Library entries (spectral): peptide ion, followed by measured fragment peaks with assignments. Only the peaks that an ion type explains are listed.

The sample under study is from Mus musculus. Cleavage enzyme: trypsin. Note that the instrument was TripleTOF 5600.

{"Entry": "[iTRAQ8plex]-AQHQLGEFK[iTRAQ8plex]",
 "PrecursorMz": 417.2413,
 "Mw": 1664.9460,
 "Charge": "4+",
 "mzs": [110.071,305.209,376.247,451.317,476.307,504.305,613.365,641.366,769.423],
 "intensities": [9312,3907,5441,9823,1521,9999,1979,1659,6273],
 "ion": ["imm. H","tag ion","b(1)","y(1)","a(2)","b(2)","a(3)","b(3)","b(4)"]}
Certainty: 99%